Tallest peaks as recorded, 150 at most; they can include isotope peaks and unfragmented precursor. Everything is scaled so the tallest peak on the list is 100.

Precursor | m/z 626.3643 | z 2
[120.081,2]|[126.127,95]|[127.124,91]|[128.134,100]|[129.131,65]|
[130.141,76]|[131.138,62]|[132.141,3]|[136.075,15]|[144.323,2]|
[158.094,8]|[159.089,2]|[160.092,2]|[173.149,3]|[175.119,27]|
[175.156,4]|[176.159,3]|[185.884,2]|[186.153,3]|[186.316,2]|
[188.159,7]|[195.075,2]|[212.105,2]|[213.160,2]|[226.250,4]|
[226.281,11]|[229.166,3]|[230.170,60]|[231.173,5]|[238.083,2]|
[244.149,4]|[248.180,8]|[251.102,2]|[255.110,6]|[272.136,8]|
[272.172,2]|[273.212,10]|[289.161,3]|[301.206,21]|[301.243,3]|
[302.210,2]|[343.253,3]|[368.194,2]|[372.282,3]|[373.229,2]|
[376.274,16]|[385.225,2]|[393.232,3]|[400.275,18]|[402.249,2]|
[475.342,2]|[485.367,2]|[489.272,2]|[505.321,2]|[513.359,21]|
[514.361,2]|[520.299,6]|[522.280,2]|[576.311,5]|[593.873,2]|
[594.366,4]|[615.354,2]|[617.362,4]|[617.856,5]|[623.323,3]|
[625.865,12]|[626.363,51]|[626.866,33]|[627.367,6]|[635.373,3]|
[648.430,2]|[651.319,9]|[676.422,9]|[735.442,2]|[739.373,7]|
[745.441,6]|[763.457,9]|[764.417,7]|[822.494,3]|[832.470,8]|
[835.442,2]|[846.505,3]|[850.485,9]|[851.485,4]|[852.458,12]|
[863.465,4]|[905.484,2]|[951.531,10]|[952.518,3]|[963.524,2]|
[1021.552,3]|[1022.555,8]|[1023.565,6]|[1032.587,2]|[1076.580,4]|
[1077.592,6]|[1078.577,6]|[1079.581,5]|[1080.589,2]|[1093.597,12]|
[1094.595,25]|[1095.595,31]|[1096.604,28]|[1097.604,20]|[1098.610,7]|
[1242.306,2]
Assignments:
175.119  y1 +R
289.161  y2 +N
402.249  y3 +L
489.272  y4 +S
576.311  y5 +S
739.373  y6 +Y
852.458  y7 +L
951.531  y8 +V
301.206  b1 +(tmt)-A
400.275  b2 +V
513.359  b3 +L
676.422  b4 +Y
763.457  b5 +S
850.485  b6 +S
158.094  y1-NH3
272.136  y2-NH3
385.225  y3-NH3
745.441  b5-H2O
832.470  b6-H2O
273.212  a1
372.282  a2
485.367  a3
648.430  a4
822.494  a6
617.362  prec-H2O^2
617.856  prec-NH3^2
626.363  prec^2
213.160  internal VL
251.102  internal YS
136.075  imm. Y
230.170  tag ion
126.127  tag reporter
127.124  tag reporter
128.134  tag reporter
129.131  tag reporter
130.141  tag reporter
131.138  tag reporter
132.141  tag reporter 13C
231.173  tag ion 13C
302.210  b1 13C
514.361  b3 13C
626.866  prec^2 13C
627.367  prec^2 13C2
851.485  b6 13C
First choice: (tmt)-AVLYSSLNR
ID confidence: 0.99
Modified residues: a TMT 6/10/11-plex tag on the N-terminus
Molecular formula: C53[13C]4H95N14[15N]O16
Precursor mass error: -3.6 ppm
Bond coverage: 8 of 8
From protein: Protein phosphatase 1 regulatory subunit 29 (ELFN2, Q5R3F8)
Residues whose order the peaks leave open: none

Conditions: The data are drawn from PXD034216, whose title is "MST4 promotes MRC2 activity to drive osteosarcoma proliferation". The sample is from Homo sapiens. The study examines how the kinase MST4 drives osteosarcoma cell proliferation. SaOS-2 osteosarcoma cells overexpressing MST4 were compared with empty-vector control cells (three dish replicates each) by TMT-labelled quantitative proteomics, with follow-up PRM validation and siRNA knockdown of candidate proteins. Recorded for this sample: strain: SaOS-2; material: osteosarcoma cells; tmt mix: MST4 overexpression and empty vector control, three replicates each. Peptides were produced with trypsin as the protease. Recorded with HCD fragmentation (instrument: Orbitrap Fusion).